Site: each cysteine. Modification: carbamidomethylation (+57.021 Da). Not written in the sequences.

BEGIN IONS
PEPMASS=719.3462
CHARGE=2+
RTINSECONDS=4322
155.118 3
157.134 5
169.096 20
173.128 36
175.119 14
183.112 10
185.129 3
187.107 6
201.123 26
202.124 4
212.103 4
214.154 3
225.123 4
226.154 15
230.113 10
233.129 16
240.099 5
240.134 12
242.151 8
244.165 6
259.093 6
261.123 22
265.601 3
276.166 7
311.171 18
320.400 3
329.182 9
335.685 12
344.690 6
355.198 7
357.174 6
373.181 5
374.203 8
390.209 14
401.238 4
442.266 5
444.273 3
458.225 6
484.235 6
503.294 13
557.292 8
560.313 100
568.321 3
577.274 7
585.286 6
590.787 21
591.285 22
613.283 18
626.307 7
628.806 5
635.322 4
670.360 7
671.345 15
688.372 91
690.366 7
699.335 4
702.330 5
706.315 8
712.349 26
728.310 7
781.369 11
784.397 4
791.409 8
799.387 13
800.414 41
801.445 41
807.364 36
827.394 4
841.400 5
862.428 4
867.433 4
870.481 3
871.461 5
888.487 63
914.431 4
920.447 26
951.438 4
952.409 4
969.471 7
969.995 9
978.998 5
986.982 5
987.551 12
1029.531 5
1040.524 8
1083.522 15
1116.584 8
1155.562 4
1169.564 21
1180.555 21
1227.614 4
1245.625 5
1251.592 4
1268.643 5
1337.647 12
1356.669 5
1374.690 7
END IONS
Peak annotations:
- y6, 807.36
- y7, 920.45
- y9^2+ 13C, 591.29
- y9^2+, 590.79
- y9, 1180.56
- b2-H2O, 169.10
- y8, 1083.52
- y1, 175.12
- b3-H2O, 240.13
- y5, 706.32
- y10^2+, 626.31
- b4, 355.20
- y4, 577.27
- b2, 187.11
- y10, 1251.59
Proposed peptide: VSAPYITEECLR (strong)
Modified residues: only the fixed ones
Formula: C62H100N16O21S
Calculated mass: 1436.6970 Da
Mass error: -13.3 ppm
Matched intensity: 19%
Bonds covered: 8 of 11
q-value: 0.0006
Observed mass: 1436.678 Da
Residues the ladder does not order: V1-S2, E9-L11
Likely interfering peptide: VTQLDPKEEEVSLQGINTR [z=3] - b2 201.12, y2 276.17, b3 329.18, y3 390.21, b4 442.27, y4 503.29, b5 557.29, y5 560.31, y6 688.37, y8 888.49, y9 987.55, b9 1040.52, b10 1169.56, y12 1374.69

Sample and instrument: The sample was obtained from Cricetulus griseus. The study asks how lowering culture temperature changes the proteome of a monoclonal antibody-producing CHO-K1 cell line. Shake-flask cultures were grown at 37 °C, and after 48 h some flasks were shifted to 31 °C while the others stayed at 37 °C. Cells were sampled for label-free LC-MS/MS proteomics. Protease: trypsin. Spectra were recorded on Orbitrap Eclipse using HCD fragmentation.